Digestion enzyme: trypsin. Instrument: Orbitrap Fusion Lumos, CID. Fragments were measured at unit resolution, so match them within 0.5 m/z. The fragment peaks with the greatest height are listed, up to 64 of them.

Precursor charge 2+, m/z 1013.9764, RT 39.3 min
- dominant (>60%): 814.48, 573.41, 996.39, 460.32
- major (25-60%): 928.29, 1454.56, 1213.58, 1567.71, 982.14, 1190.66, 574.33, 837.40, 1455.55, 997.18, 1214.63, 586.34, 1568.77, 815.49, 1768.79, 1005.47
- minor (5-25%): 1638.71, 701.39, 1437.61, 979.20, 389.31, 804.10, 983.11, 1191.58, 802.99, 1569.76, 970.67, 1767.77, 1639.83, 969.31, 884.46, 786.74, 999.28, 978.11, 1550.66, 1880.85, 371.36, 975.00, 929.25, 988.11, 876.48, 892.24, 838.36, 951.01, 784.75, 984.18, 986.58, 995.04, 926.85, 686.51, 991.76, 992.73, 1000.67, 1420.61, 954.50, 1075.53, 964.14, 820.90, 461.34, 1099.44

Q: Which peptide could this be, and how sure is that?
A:
1) LDNSRDLNM(+15.99)DC(+47.98)IIAEIK (highly likely)

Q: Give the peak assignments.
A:
814.48 → b7
573.41 → y5
460.32 → y4
1454.56 → b12
1213.58 → y10
1567.71 → b13
1190.66 → b10
574.33 → y5 iso1
837.40 → y7
1455.55 → b12 iso1
1214.63 → y10 iso1
586.34 → b5
1568.77 → b13 iso1
815.49 → b7 iso1
1768.79 → b15 iso1
1638.71 → b14
701.39 → b6
1437.61 → b12-NH3
389.31 → y3
1191.58 → b10 iso1
1767.77 → b15
1639.83 → b14 iso1
884.46 → b15²⁺
1550.66 → b13-NH3
1880.85 → b16
371.36 → y3-H2O
838.36 → y7 iso1
686.51 → y6
1075.53 → b9
461.34 → y4 iso1
1099.44 → y9

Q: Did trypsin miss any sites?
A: The enzyme failed to cut after R5, giving a count of 1.

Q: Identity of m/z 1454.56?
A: Peak at m/z 1454.56, assigned b12: the first 12 residues (LDNSRDLNMDCI), charge 1+.

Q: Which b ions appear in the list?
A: b5, b6, b7, b9, b10, b12, b13, b14, b15 and b16.

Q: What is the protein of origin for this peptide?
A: Keratin, type II cuticular Hb6 (KRT86, O43790), residues 263 to 279 (other genes whose proteins hold it: 1).